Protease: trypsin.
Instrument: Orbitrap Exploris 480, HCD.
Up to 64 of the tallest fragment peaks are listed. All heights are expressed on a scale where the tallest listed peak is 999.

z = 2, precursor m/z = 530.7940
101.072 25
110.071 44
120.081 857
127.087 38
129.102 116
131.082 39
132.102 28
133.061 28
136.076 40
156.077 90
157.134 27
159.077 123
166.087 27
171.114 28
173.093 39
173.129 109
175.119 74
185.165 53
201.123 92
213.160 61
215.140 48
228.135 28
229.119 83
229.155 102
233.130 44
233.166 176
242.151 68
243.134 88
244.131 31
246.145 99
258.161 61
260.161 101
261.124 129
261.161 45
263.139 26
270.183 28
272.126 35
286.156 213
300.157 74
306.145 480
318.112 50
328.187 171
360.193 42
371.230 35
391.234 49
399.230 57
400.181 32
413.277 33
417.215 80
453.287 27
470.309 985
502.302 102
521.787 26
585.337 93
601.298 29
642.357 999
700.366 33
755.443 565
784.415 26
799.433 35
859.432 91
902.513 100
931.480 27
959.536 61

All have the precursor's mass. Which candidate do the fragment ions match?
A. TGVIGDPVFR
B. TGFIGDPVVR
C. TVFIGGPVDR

Which one? B, TGFIGDPVVR. Matches (b and y ions) = 5 for A, 9 for B and 3 for C.

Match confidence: 99%
Peak labels:
immonium F 120.08
a2+ 131.08
b2+ 159.08
IG internal 171.11
y1+ 175.12
FI-CO internal 233.17
FI internal 261.16
b3+ 306.15
y4-NH3+ 453.29
y4+ 470.31
prec-H2O++ 521.79
y5+ 585.34
y6+ 642.36
y7+ 755.44
y8+ 902.51
y9+ 959.54